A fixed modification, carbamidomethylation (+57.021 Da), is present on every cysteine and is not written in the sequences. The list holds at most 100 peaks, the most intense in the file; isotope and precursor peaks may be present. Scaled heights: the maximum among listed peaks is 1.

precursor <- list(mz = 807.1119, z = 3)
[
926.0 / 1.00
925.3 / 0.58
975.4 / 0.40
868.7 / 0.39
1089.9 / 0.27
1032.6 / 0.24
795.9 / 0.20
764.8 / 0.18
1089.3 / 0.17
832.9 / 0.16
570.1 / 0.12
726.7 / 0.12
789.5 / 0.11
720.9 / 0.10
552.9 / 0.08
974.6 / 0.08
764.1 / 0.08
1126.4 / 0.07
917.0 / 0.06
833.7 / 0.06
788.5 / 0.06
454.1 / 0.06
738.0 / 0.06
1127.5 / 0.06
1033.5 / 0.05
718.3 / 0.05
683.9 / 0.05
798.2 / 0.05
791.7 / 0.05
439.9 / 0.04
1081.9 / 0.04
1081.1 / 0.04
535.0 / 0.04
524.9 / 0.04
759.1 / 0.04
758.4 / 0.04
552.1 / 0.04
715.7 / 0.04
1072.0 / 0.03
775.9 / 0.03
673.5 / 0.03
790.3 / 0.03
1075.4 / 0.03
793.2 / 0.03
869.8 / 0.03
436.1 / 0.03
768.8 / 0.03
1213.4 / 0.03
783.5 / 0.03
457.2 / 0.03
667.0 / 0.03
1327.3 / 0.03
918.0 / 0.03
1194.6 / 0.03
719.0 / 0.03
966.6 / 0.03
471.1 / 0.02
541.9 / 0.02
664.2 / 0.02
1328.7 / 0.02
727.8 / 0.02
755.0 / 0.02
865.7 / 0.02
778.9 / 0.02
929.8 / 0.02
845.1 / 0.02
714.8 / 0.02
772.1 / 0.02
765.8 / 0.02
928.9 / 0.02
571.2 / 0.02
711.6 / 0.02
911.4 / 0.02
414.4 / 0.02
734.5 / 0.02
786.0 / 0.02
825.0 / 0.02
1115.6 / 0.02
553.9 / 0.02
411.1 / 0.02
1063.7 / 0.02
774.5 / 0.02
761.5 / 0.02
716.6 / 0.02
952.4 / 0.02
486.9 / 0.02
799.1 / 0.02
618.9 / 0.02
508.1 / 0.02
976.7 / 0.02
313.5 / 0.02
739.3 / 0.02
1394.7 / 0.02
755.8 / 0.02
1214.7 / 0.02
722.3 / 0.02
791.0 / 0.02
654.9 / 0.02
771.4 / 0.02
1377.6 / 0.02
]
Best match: GAINDVNANDAAVIGIAPNVVRQK (prob. 99%)
Modified residues: none; Chemical formula: C103H175N33O34; Mass error: +6.6 ppm; Cleavages seen: 9 of 23; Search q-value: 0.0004; Source protein: Putative hemin transport system permease protein HrtB (C8U37_1076, A0A2T5ILE9); Residues: 73-96; Organism: Trichococcus patagoniensis; Observed mass: 2418.314 Da
Matched peaks:
471.1: b(5)
570.1: b(6)
571.2: b(6) M+1
720.9: y(21)-H2O+++
726.7: y(21)+++
755.0: b(16)++
764.8: y(22)+++
775.9: y(15)++
832.9: y(16)++
868.7: y(17)++
925.3: y(18)++
975.4: y(19)++
1032.6: y(20)++
1089.9: y(21)++

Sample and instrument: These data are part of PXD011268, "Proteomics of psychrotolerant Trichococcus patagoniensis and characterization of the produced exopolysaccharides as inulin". Derived from Trichococcus patagoniensis. Conditions of this sample: strain: DSM 18806T; material: cells; treatment: growth at 0 °C; extract: French press lysate, in-gel tryptic digest; fraction: gel slice c. Digestion: trypsin. Data were collected with CID fragmentation on LTQ Orbitrap. Low-resolution MS/MS; allow 0.5 m/z on fragment masses.